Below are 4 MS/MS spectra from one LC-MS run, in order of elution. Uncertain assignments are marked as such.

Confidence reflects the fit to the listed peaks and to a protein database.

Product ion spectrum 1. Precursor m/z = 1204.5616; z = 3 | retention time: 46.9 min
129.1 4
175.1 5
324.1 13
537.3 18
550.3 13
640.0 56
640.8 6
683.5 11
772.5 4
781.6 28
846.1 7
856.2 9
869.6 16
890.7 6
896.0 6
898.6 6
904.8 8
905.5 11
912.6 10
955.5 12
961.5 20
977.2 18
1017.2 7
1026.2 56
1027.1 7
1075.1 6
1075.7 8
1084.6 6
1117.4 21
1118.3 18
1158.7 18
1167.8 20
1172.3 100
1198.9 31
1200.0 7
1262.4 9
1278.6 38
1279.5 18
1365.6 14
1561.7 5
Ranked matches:
1. RS[Phospho]PEPSKTSVLGSSEDAIEPVSPPEGMTEPGHAR - 85%
Peak labels: 1172.3 is parent-H3PO4(3+); 640.0 is y12(2+); 1026.2 is b19(2+); 1278.6 is y12; 1198.9 is parent-H2O(3+); 781.6 is y15(2+); 1167.8 is b22(2+); 961.5 is b18(2+); 1279.5 is y12+i; 1158.7 is b22-H2O(2+); 977.2 is b19-H3PO4(2+); 537.3 is y5; 869.6 is b16(2+); 1365.6 is y13; 324.1 is b2; 550.3 is b4; 955.5 is y9; 683.5 is y13(2+); 912.6 is b18-H3PO4(2+); 856.2 is b17-H3PO4(2+); 904.8 is b17(2+); 1017.2 is b19-H2O(2+); 846.1 is y16(2+); 1075.1 is b21-H3PO4(2+); 1084.6 is y10; 898.6 is y8; 896.0 is b17-H2O(2+); 175.1 is y1; 1561.7 is y15; 129.1 is a1

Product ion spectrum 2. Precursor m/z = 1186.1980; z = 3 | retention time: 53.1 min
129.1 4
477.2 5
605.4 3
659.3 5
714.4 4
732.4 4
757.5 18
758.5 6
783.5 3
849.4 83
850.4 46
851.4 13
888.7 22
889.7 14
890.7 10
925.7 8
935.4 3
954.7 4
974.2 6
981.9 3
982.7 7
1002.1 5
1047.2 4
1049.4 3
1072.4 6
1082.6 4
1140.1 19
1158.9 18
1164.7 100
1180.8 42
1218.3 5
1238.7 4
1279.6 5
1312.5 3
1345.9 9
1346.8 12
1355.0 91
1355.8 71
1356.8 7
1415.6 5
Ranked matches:
1. RLSENNC[Dioxidation]SLDDWEIGAGHLSSSAFNSEKNESK - 40%
Peak labels: 1164.7 is b10; 1355.0 is y25(2+); 849.4 is b7; 850.4 is b7+i; 1158.9 is b21(2+); 1345.9 is y25-H2O(2+) or y25-NH3(2+); 925.7 is y18(2+); 477.2 is y4; 1279.6 is b11; 714.4 is b6; 1082.6 is y9; 935.4 is y8; 981.9 is y19(2+); 605.4 is y5; 1049.4 is b9

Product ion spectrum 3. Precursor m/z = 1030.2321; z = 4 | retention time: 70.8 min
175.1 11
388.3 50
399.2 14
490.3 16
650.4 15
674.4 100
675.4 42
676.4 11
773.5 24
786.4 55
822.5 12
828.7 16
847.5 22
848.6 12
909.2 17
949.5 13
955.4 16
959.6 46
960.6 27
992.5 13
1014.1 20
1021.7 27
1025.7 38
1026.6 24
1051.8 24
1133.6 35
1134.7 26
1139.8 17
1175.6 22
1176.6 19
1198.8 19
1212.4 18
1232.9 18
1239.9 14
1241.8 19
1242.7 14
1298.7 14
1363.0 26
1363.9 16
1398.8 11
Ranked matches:
1. LSHSPQPPNLGDPVEHLSETSGDSLEAM[Oxidation]SEGEVPSPFAR at M+1 - 40%
2. LSHSPQPPN[Deamidated]LGDPVEHLSETSGDSLEAM[Oxidation]SEGEVPSPFAR - 30%
Either deamidation, or the instrument picked a heavier isotope.
Peak labels (best match): 674.4 is y6; 959.6 is y9; 675.4 is y6+i; 1025.7 is parent-H2O(4+); 960.6 is y9+i; 1363.0 is b26(2+); 773.5 is y7; 1175.6 is y11; 1241.8 is b24(2+); 1176.6 is y11+i; 1232.9 is b24-H2O(2+); 909.2 is b26(3+); 490.3 is y4; 650.4 is b6; 175.1 is y1

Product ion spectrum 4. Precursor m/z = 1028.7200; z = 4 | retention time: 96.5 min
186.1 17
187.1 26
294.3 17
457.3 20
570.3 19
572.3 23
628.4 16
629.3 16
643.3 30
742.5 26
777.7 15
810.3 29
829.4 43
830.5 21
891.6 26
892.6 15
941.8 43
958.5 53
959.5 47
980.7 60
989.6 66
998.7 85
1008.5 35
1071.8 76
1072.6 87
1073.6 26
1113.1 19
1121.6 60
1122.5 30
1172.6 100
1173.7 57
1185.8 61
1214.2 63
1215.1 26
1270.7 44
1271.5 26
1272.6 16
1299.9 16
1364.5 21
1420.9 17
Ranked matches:
1. DQGSRHDSEQDN[Ammonia-loss]SDNNTIFVQGLGENVTIESVADYFK - 40%
2. DQGSRHDSEQDNSDN[Ammonia-loss]NTIFVQGLGENVTIESVADYFK - 15%
3. DQGSRHDSEQDNSDNN[Ammonia-loss]TIFVQGLGENVTIESVADYFK - 10%
These differ only in where the modification sits.
Peak labels (best match): 1172.6 is y10; 1072.6 is b19(2+); 998.7 is b18(2+); 1185.8 is b21(2+); 1173.7 is y10+i; 958.5 is y8; 829.4 is y7; 643.3 is y5; 810.3 is b22(3+); 742.5 is y6; 572.3 is y4; 830.5 is y7+i; 1364.5 is b25(2+); 457.3 is y3; 1113.1 is b20-H2O(2+); 294.3 is y2; 628.4 is b11(2+); 1299.9 is b24(2+)

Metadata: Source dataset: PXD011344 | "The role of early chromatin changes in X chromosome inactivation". Sample: Mus musculus. The sample: strain: TX1072 female embryonic stem cell line or derived clone; material: embryonic stem cell nuclear extract; extract: anti-FLAG immunoprecipitation, on-bead digest. Proteins were digested with trypsin. The instrument in this experiment was Orbitrap Fusion; ions were fragmented by HCD. The fragment scans are low resolution (about ±0.5 m/z).